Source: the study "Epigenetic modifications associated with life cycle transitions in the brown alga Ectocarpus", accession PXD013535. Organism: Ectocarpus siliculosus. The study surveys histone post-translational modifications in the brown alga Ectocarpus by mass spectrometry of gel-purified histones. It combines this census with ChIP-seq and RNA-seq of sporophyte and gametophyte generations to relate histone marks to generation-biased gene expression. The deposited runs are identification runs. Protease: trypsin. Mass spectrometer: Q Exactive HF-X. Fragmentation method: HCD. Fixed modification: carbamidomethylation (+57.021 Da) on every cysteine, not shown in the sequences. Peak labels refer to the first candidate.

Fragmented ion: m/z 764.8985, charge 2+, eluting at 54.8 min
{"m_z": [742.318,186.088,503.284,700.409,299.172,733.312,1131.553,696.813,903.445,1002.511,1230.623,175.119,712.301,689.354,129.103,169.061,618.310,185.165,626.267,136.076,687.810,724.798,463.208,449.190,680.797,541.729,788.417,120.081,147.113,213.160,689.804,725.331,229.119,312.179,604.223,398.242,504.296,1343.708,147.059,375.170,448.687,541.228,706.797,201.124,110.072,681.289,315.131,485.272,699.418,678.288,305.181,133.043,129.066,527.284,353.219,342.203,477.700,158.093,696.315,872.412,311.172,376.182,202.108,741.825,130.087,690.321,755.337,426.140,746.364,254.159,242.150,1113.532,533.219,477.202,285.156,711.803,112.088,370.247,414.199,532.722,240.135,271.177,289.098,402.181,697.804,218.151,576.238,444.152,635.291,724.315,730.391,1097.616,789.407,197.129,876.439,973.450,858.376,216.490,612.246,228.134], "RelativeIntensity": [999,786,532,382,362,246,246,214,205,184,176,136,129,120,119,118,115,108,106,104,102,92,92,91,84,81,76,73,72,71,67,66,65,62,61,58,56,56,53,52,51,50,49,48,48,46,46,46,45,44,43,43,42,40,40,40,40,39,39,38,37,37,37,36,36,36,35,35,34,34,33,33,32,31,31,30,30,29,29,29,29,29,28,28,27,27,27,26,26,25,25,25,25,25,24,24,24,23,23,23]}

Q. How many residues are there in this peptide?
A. It contains 15 residues.

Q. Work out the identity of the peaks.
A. [(129.103, "y1-18"), (130.087, "y1-17"), (147.113, "y1"), (158.093, "a2"), (169.061, "b2-17"), (186.088, "b2"), (201.124, "y2-17"), (218.151, "y2"), (271.177, "a3"), (299.172, "b3"), (305.181, "y3"), (342.203, "IVE internal"), (370.247, "a4"), (398.242, "b4"), (485.272, "y5-18"), (503.284, "y5"), (527.284, "b5"), (618.310, "y6"), (689.354, "y7"), (788.417, "y8"), (903.445, "y9"), (1002.511, "y10"), (1131.553, "y11"), (1230.623, "y12"), (1343.708, "y13")]

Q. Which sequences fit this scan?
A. GQIVEVDVADPTSAK, 99%

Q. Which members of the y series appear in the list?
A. y1, y2, y3, y5, y6, y7, y8, y9, y10, y11, y12 and y13.